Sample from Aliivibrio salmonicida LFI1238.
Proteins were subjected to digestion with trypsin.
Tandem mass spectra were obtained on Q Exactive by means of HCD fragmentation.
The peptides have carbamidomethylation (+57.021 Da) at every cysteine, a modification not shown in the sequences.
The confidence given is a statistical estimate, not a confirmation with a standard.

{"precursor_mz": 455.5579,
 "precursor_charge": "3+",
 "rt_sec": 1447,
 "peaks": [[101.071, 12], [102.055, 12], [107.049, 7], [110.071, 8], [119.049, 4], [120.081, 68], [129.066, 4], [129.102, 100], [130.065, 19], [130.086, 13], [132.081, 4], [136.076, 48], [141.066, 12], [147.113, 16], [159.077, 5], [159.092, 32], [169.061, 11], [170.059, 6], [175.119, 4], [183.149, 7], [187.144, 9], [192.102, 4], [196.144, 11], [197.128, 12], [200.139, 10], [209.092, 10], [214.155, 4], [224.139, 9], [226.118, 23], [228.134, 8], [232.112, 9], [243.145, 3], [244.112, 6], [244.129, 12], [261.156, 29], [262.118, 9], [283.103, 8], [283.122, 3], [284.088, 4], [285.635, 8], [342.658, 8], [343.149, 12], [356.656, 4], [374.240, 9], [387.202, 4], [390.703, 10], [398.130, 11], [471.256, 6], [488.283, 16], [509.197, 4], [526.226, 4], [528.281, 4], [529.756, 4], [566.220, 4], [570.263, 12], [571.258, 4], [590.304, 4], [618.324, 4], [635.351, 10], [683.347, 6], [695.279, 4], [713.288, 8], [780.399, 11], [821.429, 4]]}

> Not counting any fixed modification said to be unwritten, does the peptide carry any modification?
Negative.

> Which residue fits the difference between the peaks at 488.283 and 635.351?
A gap of 147.068 fits phenylalanine (F), residue mass 147.068.

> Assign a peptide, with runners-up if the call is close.
- QGDDKWFNINK (99%)

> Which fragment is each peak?
a1 (101.07) | F immonium (120.08) | y1-H2O (129.10) | y1-NH3 (130.09) | y1 (147.11) | W immonium (159.09) | b2-NH3 (169.06) | y2-H2O (243.15) | y2-NH3 (244.13) | y2 (261.16) | b3-H2O (283.10) | b3-NH3 (284.09) | b6-H2O²⁺ (356.66) | y3 (374.24) | b4-H2O (398.13) | y4-NH3 (471.26) | y4 (488.28) | b5-H2O (526.23) | y5-NH3 (618.32) | y5 (635.35) | b6-NH3 (713.29) | y6 (821.43)

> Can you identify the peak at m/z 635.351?
The signal at m/z 635.351 corresponds to y5, namely the last 5 residues (FNINK), charge 1+.

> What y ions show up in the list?
y1, y2, y3, y4, y5 and y6.